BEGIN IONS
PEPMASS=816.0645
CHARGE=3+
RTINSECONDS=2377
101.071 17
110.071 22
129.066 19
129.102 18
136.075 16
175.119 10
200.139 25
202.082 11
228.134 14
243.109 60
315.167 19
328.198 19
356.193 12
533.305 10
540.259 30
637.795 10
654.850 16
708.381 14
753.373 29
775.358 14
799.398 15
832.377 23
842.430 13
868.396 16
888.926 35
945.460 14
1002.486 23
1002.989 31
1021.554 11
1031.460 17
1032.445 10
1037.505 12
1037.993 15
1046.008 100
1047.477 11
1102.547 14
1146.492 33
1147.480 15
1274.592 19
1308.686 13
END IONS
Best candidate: GANISNILNFQKDYDNVAMYR (99%)
Mods: none | Theoretical neutral mass: 2445.1747 Da | Bonds covered: 15 of 20 | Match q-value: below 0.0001 | Protein match: DNA 3'-5' helicase (Celly_2771, F0RB11) | Protein positions: 263-283
Peak identities:
a2	101.071
b2	129.066
imm. Y	136.075
y1	175.119
internal NI-CO	200.139
internal SN	202.082
internal NI	228.134
b3	243.109
internal NIS	315.167
a4	328.198
b4	356.193
y4	540.259
y10²⁺	637.795
y6	753.373
y12²⁺	775.358
y13²⁺	832.377
y7	868.396
y14²⁺	888.926
y15²⁺	945.460
y16²⁺	1002.486
y16²⁺+i	1002.989
y8	1031.460
y17²⁺	1046.008
y18²⁺	1102.547
y9	1146.492
y10	1274.592

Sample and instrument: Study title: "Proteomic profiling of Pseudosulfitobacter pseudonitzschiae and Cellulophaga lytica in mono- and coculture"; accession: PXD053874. Species listed for the study: Cellulophaga lytica and Pseudosulfitobacter pseudonitzschiae. Conditions of this sample: material: cells from agar colonies; medium: RMAR agar (1.2% agar). Proteolysis was carried out with trypsin. Instrument used: Orbitrap Exploris 480. Fragmentation used: HCD.